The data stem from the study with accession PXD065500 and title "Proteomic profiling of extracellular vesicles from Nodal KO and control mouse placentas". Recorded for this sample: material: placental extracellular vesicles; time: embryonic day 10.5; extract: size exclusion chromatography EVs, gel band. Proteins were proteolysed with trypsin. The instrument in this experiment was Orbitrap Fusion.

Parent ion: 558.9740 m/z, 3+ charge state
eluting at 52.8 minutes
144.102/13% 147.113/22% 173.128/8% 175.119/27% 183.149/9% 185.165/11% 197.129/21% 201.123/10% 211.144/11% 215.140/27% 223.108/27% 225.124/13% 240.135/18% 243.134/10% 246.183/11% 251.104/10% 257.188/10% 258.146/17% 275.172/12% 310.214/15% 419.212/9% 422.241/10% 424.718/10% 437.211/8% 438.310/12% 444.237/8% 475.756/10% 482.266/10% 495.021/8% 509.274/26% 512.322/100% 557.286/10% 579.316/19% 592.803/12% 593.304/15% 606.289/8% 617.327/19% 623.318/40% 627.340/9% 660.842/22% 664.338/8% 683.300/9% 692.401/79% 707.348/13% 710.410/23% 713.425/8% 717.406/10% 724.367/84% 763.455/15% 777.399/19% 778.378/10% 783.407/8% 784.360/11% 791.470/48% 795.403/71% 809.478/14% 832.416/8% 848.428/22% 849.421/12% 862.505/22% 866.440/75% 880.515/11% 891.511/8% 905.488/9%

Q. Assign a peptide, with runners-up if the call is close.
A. ELEKPLVAATNSFQK, probability 99%

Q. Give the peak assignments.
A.
* 147.113 = y1
* 183.149 = internal PL-CO
* 211.144 = internal PL
* 215.140 = a2
* 225.124 = b2-H2O
* 243.134 = b2
* 258.146 = y2-NH3
* 275.172 = y2
* 310.214 = internal PLV
* 422.241 = y3
* 424.718 = y8-H2O(2+)
* 438.310 = internal KPLV
* 482.266 = b4-H2O
* 509.274 = y4
* 579.316 = b5-H2O
* 606.289 = y5-NH3
* 623.318 = y5
* 627.340 = b12(2+)
* 692.401 = b6-H2O
* 710.410 = b6
* 724.367 = y6
* 777.399 = y7-H2O
* 778.378 = y7-NH3
* 791.470 = b7-H2O
* 795.403 = y7
* 809.478 = b7
* 848.428 = y8-H2O
* 849.421 = y8-NH3
* 862.505 = b8-H2O
* 866.440 = y8
* 880.515 = b8

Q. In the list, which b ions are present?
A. b2, b6, b7, b8 and b12.

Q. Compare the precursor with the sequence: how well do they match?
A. Using the theoretical m/z of 558.9736, one obtains an error of +0.8 ppm.